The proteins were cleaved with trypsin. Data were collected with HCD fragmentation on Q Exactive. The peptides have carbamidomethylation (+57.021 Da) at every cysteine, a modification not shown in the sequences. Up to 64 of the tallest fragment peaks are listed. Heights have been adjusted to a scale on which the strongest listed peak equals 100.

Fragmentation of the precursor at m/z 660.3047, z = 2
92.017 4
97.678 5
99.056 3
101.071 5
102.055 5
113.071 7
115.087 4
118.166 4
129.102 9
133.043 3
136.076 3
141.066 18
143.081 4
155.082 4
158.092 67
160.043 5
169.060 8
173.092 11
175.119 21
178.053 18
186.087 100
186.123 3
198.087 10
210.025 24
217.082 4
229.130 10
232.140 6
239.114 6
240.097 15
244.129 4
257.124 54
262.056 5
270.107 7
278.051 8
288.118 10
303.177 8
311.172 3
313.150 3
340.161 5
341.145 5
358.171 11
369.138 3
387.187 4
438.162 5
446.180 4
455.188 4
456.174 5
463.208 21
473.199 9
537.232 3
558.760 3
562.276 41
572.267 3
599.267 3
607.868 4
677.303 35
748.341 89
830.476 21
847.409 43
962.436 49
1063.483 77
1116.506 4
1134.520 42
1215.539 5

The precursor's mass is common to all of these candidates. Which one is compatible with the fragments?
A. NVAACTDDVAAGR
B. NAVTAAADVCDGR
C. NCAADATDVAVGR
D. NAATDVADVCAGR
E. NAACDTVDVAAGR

Best fit: D
Ion types: b and y; matched: 3 for A, 4 for B, 2 for C, 16 for D and 7 for E.

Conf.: confident
Assignments: 115.09: int AA-28, 133.04: immonium C(cam), 143.08: int AA, 155.08: int AT-18, 158.09: a2, 169.06: b2-17, 173.09: int AT, 175.12: y1, 186.09: b2, 217.08: int TD, 229.13: a3, 232.14: y2, 239.11: b3-18, 240.10: b3-17, 244.13: int AAT, 257.12: b3, 270.11: int ATD-18, 288.12: int ATD, 303.18: y3, 340.16: b4-18, 341.15: b4-17, 358.17: b4, 387.19: int ATDV, 446.18: y4-17, 455.19: b5-18, 456.17: b5-17, 463.21: y4, 473.20: b5, 558.76: y11-18^2, 562.28: y5, 572.27: b6, 677.30: y6, 748.34: y7, 847.41: y8, 962.44: y9, 1063.48: y10, 1116.51: y11-18, 1134.52: y11